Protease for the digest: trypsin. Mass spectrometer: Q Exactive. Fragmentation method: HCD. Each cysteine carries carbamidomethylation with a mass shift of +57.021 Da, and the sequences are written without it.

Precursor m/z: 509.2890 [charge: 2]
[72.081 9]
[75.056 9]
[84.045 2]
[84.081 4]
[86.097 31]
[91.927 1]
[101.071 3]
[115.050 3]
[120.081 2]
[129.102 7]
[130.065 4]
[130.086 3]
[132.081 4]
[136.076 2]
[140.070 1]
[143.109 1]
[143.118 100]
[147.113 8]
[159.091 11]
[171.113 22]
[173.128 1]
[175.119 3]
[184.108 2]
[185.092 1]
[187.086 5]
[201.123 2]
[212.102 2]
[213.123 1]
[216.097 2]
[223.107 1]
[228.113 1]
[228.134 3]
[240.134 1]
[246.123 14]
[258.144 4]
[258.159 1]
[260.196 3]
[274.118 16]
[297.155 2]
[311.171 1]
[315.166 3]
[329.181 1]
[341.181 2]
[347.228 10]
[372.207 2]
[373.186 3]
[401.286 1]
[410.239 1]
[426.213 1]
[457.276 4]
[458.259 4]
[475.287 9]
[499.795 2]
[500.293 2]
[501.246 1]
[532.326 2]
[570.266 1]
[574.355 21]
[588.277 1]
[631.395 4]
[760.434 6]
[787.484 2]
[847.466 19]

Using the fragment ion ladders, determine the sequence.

In neutral form, the 2+ precursor at m/z 509.2890 has a mass of 1016.563 Da.

The y series is read from the C-terminus and starts from water plus a proton (19.018):
y1 147.113: +128.095 = K
y2 260.196: +113.083 = L/I
y3 347.228: +87.032 = S
y4 475.287: +128.059 = Q
y5 574.355: +99.068 = V
y6 760.434: +186.079 = W
y7 847.466: +87.032 = S
How far from the last y ion to MH+? 170.10 = a gap that could be A + V, or G + L/I

b fragments, read from the N-terminus, starting with one proton (1.007):
b2 171.113: +170.106 = a gap that could be A + V, or G + L/I
b3 258.144: +87.031 = S

Result: (170.106 Da)SWVQSLK, incomplete where a mass is shown. Any L could be I.

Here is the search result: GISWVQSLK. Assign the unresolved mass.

The gap of 170.106 is GI, calculated 170.106.
Total: 1016.565 Da calculated, 1016.563 Da from the precursor.

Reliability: 99%
Labelled peaks:
- 147.113: y1
- 260.196: y2
- 347.228: y3
- 475.287: y4
- 574.355: y5
- 760.434: y6
- 847.466: y7
- 171.113: b2
- 258.144: b3
- 129.102: y1-18
- 130.086: y1-17
- 457.276: y4-18
- 458.259: y4-17
- 372.207: y6-17^2+
- 240.134: b3-18
- 426.213: b4-18
- 143.118: a2
- 173.128: IS-28 internal
- 201.123: IS internal
- 216.097: QS internal
- 228.134: VQ internal
- 246.123: SW-28 internal
- 274.118: SW internal
- 297.155: VQS-18 internal
- 311.171: QSL-18 internal
- 315.166: VQS internal
- 329.181: QSL internal
- 373.186: SWV internal
- 501.246: SWVQ internal
- 72.081: imm V
- 84.045: imm Q-17
- 84.081: imm K-17
- 86.097: imm L/I
- 101.071: imm Q
- 159.091: imm W